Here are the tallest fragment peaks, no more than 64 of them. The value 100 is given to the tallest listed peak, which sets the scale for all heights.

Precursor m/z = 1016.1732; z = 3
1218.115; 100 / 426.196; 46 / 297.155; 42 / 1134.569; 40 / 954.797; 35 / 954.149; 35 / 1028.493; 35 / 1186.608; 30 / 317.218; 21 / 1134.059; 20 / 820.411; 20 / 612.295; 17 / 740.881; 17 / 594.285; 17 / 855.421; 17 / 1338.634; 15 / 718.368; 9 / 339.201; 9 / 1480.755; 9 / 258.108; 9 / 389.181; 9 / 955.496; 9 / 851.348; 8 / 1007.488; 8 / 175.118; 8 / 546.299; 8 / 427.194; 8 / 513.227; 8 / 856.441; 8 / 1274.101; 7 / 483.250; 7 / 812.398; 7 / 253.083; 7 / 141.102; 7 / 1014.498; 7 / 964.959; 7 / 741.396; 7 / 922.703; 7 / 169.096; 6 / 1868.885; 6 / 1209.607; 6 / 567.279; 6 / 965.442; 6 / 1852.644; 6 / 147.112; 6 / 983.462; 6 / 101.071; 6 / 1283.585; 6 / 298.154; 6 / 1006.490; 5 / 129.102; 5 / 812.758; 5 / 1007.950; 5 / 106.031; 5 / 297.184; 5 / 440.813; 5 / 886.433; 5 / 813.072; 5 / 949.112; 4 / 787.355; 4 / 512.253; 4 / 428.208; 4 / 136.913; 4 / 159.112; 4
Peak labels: y23++ 1218.115 | internal PAQE 426.196 | internal PAQ 297.155 | y21++ M+1 1134.569 | y3+ 317.218 | y21++ 1134.059 | b6+ 612.295 | y14++ 740.881 | b6-H2O+ 594.285 | y8+ 855.421 | y7+ 718.368 | internal PLQ 339.201 | y14+ 1480.755 | y24-NH3++ 1274.101 | b5+ 483.250 | y18++ 964.959 | b2-H2O+ 169.096 | y23-NH3++ 1209.607 | y1+ 147.112 | imm Q 101.071 | y1-H2O+ 129.102 | y8++ 428.208 | y3++ 159.112
Match: VSPAQEPAPLQTAM[Oxidation]EPQTTVVHNATDGIK (probable, 90%)
Molecular formula: C130H212N36O46S
Calculated mass: 3045.5077 Da
Error: -3.3 ppm
Share of listed intensity explained: 52%
From protein: Calcium/calmodulin-dependent protein kinase type II subunit gamma (CAMK2G, Q13555)
Location: 351-379
Organism: Homo sapiens
Neutral mass: 3045.498 Da

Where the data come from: Sample organism: Homo sapiens. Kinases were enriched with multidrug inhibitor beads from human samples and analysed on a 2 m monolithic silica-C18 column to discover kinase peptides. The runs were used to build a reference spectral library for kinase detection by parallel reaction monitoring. Recorded for this sample: extract: multidrug inhibitor bead kinase enrichment; method: 2 m monolithic silica-C18 column, Q Exactive. The fragmentation method was HCD.